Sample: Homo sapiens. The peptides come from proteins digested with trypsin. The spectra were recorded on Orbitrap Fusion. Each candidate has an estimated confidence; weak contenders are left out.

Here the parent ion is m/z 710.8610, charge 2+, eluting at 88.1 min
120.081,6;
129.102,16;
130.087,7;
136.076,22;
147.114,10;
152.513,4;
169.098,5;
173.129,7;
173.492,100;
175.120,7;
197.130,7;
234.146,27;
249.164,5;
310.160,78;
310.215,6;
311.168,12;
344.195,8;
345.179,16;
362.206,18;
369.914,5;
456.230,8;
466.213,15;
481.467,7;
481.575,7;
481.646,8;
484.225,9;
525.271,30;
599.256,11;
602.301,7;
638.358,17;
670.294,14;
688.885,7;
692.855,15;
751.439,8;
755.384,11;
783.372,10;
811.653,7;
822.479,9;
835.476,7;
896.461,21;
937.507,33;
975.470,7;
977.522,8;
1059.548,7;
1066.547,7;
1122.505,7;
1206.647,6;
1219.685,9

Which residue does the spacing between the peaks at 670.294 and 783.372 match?
The gap comes to 113.078. The residue that fits is leucine or isoleucine (L/I), residue mass 113.084.

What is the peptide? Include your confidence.
- K[+226.0776]EDALLYQSK | highly likely, 90%

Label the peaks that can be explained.
ion	m/z
y1-H2O	129.10
y1-NH3	130.09
imm(Y)	136.08
y1	147.11
y2	234.15
y5-NH3++	311.17
y3-H2O	344.20
y3-NH3	345.18
y3	362.21
a2	456.23
b2-H2O	466.21
b2	484.23
y4	525.27
b3	599.26
y5	638.36
b4	670.29
y6	751.44
a5	755.38
b5	783.37
y7	822.48
b6	896.46
y8	937.51
y9	1066.55

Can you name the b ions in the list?
b2, b3, b4, b5 and b6.

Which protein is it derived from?
Emerin (EMD, P50402), residues 79 to 88.

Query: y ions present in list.
y1, y2, y3, y4, y5, y6, y7, y8 and y9.